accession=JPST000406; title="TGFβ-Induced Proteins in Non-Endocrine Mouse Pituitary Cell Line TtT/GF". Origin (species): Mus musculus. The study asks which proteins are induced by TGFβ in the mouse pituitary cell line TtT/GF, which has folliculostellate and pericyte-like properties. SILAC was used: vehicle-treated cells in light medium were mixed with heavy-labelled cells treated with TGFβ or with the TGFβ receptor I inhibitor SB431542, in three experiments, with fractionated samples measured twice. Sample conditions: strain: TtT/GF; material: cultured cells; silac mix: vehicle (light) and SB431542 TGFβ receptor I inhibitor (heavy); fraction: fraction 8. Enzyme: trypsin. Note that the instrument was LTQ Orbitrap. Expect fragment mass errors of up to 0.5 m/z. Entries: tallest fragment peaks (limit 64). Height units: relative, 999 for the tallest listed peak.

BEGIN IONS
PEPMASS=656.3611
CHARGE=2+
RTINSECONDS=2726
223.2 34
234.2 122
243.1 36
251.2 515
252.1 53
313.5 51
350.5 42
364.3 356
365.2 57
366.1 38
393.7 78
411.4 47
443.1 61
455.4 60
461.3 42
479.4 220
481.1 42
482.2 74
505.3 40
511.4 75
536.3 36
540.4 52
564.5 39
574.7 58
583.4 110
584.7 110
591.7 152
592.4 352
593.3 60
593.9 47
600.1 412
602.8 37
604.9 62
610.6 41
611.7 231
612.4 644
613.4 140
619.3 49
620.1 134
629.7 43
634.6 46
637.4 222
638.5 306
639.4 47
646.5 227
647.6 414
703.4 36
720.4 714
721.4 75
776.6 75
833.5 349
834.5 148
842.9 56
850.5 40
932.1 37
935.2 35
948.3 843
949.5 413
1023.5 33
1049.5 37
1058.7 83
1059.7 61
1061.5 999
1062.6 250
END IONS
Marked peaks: 720.4 (y6), 833.5 (y7), 948.3 (y8), 1061.5 (y9), 600.1 (y10 2+), 251.2 (b2), 364.3 (b3), 479.4 (b4), 592.4 (b5), 234.2 (y2-H2O), 703.4 (y6-NH3), 461.3 (b4-H2O), 223.2 (a2), 647.6 (parent-H2O 2+), 365.2 (b3 13C), 593.3 (b5 13C), 721.4 (y6 13C), 834.5 (y7 13C), 949.5 (y8 13C), 1062.6 (y9 13C)
Matches:
* IHIDLPNEQAR[Label:13C(6)], 99%
Mods: a heavy SILAC label on R11
Elemental formula: C50[13C]6H92N18O18
Error: +2.9 ppm
Matched intensity: 62%
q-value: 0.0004
Species: Mus musculus
Observed mass: 1310.708 Da